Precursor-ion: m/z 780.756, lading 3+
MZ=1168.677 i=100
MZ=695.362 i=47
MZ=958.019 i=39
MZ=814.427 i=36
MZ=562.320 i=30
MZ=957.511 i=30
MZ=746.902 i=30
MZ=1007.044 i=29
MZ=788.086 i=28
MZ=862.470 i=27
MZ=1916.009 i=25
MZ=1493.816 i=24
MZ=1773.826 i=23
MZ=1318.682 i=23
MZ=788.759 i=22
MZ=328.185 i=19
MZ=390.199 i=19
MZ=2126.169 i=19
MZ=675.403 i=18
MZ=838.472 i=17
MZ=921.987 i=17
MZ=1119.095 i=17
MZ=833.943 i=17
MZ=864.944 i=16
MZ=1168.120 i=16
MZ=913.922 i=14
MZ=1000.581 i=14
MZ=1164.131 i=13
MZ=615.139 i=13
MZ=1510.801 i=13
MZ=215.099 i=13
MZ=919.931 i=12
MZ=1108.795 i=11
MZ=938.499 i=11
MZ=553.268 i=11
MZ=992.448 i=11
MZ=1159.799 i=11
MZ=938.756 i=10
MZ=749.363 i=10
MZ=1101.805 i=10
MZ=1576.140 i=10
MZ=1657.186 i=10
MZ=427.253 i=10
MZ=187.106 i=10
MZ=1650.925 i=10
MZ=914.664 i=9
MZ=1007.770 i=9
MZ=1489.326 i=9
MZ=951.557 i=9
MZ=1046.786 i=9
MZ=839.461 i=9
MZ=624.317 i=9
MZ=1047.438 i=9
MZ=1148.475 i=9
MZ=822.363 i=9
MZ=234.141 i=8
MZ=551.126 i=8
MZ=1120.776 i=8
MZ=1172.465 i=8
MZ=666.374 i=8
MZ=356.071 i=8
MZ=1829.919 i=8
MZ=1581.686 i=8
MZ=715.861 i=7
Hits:
- DVLVAGAGDHALQAALYLGTVASK - 90%
Modified residues: none | Chemical formula: C104H170N28O33 | Monoisotopic mass: 2339.2485 Da | Species: Cuniculiplasma divulgatum | Order not shown by the fragments: D1-V2, G6-Q13, G19-A22, S23-K24
Peak assignments:
- 234.141: y2
- 562.320: y6
- 675.403: y7
- 838.472: y8
- 951.557: y9
- 921.987: y19^2
- 957.511: y20^2
- 1007.044: y21^2
- 2126.169: y22
- 215.099: b2
- 328.185: b3
- 427.253: b4
- 624.317: b13^2
- 1318.682: b14
- 695.362: b15^2
- 187.106: a2
- 958.019: y20^2 isotope

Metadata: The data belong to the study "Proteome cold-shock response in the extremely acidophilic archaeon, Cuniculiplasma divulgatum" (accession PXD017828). Sample origin: Cuniculiplasma divulgatum. Experimental condition: strain: S5 (JCM 30642T); material: cells; medium: modified DSMZ medium 88. Proteins were proteolysed with trypsin.